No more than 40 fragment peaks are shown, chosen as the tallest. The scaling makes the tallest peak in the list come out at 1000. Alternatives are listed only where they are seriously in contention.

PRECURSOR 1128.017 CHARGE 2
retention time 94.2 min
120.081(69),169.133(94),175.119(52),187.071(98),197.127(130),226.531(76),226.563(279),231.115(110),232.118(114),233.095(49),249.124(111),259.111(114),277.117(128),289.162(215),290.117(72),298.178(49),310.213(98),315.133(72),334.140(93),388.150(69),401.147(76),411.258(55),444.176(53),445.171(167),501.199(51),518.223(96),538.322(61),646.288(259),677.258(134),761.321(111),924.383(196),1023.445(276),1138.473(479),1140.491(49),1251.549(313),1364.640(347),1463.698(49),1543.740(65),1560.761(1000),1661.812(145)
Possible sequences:
- EFEGMTPVLIDVYDQNDNR - 0.99
Elemental formula: C97H147N25O35S
Share of listed intensity explained: 83%
Bonds covered: 13 of 18
Organism: Fervidobacterium pennivorans
Neutral mass: 2254.019 Da
Peak annotations: y1 (175.12); y2 (289.16); y5 (646.29); y6 (761.32); y7 (924.38); y8 (1023.45); y9 (1138.47); y10 (1251.55); y11 (1364.64); y12 (1463.70); y13 (1560.76); y14 (1661.81); b2 (277.12); y4-NH3 (501.20); y13-NH3 (1543.74); b3-H2O (388.15); b4-H2O (445.17); b6-H2O (677.26); a2 (249.12); int(PV-CO) (169.13); int(EG) (187.07); int(PV) (197.13); int(MT) (233.10); int(GMT) (290.12); int(TPV) (298.18); int(PVL) (310.21); int(FEG) (334.14); int(TPVL) (411.26); int(PVLID) (538.32); Imm-F (120.08)

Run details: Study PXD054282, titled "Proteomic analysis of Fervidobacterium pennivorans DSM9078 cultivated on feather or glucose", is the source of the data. The sample is from Fervidobacterium pennivorans DSM 9078. Conditions of this sample: strain: DSM 9078; genome: CP003260. Peptides were generated by digestion with trypsin. Spectra were acquired on Orbitrap Exploris 480.